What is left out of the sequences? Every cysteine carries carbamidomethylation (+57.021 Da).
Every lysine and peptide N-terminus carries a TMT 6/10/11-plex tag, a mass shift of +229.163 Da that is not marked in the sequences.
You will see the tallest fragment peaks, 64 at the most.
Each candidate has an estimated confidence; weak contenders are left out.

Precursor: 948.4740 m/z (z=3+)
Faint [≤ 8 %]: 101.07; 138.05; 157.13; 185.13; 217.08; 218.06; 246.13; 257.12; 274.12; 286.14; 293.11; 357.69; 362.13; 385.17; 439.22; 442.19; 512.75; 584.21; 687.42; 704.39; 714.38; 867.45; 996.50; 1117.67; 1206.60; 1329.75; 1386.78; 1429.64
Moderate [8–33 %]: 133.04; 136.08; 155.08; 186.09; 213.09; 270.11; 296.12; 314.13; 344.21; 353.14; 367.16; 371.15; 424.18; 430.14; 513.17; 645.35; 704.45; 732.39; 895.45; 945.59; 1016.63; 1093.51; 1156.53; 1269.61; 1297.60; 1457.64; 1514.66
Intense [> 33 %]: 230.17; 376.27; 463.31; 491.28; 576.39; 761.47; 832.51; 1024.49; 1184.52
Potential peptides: {"NFPGSYECICGPDTALAGQISK": "confident, 99%"}
Molecular formula: C118[13C]8H197N29[15N]2O39S2
Theoretical neutral mass: 2842.4035 Da
Intensity explained: 90%
Bond coverage: 19 of 21
Neutral mass: 2842.400 Da
What each peak is:
* 463.31 = y2
* 761.47 = y5
* 491.28 = b2
* 832.51 = y6
* 576.39 = y3
* 376.27 = y1
* 230.17 = cleaved tag
* 1184.52 = b8
* 1024.49 = b7
* 296.12 = int PDT-H2O
* 133.04 = C(cam) immonium
* 732.39 = b5
* 1297.60 = b9
* 344.21 = b1
* 945.59 = y7
* 136.08 = Y immonium
* 895.45 = b6
* 1457.64 = b10
* 270.11 = int GPD
* 213.09 = int PD
* 314.13 = int PDT
* 704.45 = y4
* 1514.66 = b11
* 430.14 = int CGPD
* 1156.53 = a8
* 1016.63 = y8
* 155.08 = int PG
* 645.35 = b4
* 371.15 = int GPDT
* 1269.61 = a9
* 186.09 = int GQ
* 714.38 = b5-H2O
* 385.17 = int PDTA
* 218.06 = int CG
* 867.45 = a6
* 1429.64 = a10
* 257.12 = int AGQ
* 185.13 = int AL
* 246.13 = int CI-CO
* 996.50 = a7
* 274.12 = int CI
* 1117.67 = y9
* 687.42 = y4-NH3
* 1386.78 = y12
* 1329.75 = y11
* 217.08 = int DT
* 101.07 = Q immonium
* 704.39 = a5
* 157.13 = int AL-CO
* 293.11 = int YE

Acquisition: Sample origin: Mus musculus. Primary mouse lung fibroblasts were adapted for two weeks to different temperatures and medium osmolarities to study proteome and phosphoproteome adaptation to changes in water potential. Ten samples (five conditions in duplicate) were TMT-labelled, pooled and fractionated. Lysis in urea, Lys-C/trypsin digestion, TMT10plex labelling, pooled, basic pH reverse-phase fractionation into 18 fractions, nanoLC-MS/MS on Q Exactive Plus, data-dependent acquisition. Experimental condition: material: primary lung fibroblasts; tmt channels: control, hypoosmotic, hyperosmotic, low temperature, high temperature (duplicates) mixed in one run. Proteins were subjected to digestion with trypsin. Method used for fragmentation: HCD.